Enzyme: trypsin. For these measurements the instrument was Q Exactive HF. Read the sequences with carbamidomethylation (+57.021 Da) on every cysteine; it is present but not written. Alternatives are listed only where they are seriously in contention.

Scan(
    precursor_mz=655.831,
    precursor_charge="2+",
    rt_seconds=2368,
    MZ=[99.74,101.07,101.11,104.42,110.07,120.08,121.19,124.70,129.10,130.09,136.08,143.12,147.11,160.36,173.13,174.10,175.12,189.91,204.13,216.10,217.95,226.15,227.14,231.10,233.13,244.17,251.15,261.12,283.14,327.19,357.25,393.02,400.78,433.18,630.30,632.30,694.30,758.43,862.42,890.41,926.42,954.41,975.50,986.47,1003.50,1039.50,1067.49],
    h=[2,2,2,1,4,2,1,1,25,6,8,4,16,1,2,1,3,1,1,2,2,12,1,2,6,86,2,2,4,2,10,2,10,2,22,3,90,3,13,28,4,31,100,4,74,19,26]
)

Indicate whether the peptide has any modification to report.
Yes, it is modified: oxidation on M2.

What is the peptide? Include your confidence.
RM[Oxidation]EFNPYLPK (almost certain)

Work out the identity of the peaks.
694.30 [b5]; 244.17 [y2]; 1003.50 [b8-CH4SO]; 954.41 [b7]; 890.41 [b7-CH4SO]; 1067.49 [b8]; 129.10 [y1-H2O]; 630.30 [b5-CH4SO]; 1039.50 [a8]; 147.11 [y1]; 226.15 [y2-H2O]; 357.25 [y3]; 136.08 [immonium Y]; 130.09 [y1-NH3]; 233.13 [internal PY-CO]; 926.42 [a7]; 101.11 [immonium K]; 261.12 [internal PY]; 433.18 [b3]; 120.08 [immonium F]; 227.14 [y2-NH3]

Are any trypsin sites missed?
1 found, after R1.